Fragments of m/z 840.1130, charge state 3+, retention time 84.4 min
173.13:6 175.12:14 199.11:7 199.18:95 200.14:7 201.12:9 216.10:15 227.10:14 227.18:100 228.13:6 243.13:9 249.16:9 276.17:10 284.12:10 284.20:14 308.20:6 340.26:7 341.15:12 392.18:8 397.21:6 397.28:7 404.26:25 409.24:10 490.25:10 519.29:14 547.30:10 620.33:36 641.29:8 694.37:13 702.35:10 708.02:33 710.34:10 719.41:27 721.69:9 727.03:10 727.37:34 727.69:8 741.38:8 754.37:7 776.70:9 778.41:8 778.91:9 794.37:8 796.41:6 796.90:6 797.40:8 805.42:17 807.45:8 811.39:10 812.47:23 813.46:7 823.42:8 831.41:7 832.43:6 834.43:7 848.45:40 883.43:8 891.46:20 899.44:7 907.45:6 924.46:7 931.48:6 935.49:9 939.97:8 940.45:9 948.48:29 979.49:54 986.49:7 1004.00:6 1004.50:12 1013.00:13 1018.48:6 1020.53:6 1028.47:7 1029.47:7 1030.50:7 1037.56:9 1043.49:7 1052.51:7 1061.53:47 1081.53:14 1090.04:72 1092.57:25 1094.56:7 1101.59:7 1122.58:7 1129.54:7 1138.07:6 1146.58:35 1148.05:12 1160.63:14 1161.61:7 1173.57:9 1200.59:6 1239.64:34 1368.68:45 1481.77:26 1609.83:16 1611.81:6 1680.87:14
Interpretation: LLLGPENTAQIEFLMEVTDKTR [99%]
PTMs: none
Molecular formula: C111H184N28O36S
Bond coverage: 20 of 21
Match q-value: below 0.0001
Protein match: UTP--glucose-1-phosphate uridylyltransferase (100122586, A0A7M7GF71)
Protein positions: 268-289
Observed mass: 2517.317 Da
Order not shown by the fragments: none
Fragment ions:
  227.18 b2+
  199.18 a2+
  1090.04 y19++
  979.49 y8+
  1061.53 y18++
  1368.68 y11+
  848.45 y7+
  620.33 y5+
  1146.58 y20++
  1239.64 y10+
  948.48 y16++
  719.41 y6+
  1481.77 y12+
  1092.57 y9+
  404.26 y3+
  891.46 y15++
  805.42 y13++
  1609.83 y13+
  216.10 int(NT)
  175.12 y1+
  284.20 int(LLG)
  227.10 int(PE)
  1081.53 y19-NH3++
  519.29 y4+
  1680.87 y14+
  1013.00 y17++
  341.15 int(PEN)
  1004.50 y17-H2O++ M+1
  284.12 int(GPE)
  276.17 y2+
  727.03 y19+++
  490.25 y8++
  1037.56 b10+
  243.13 int(IE)
  201.12 int(VT)
  741.38 y12++
  797.40 y13-NH3++ M+1
  939.97 y16-NH3++
  641.29 int(PENTAQ)
  199.11 int(PE-CO)
  834.43 precursor-NH3+++
  831.41 y7-NH3+
  397.28 b4+
  1052.51 y18-H2O++
  340.26 b3+
  173.13 int(VT-CO)
  796.41 y13-H2O++
  1020.53 b10-NH3+
  397.21 int(LGPE)
  1004.00 y17-H2O++
  1138.07 y20-NH3++
  832.43 y14-NH3++
  796.90 y13-NH3++

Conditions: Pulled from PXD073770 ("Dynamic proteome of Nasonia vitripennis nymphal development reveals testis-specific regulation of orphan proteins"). The sample analysed here came from Nasonia vitripennis. The protease used was trypsin. Acquired on Q Exactive HF.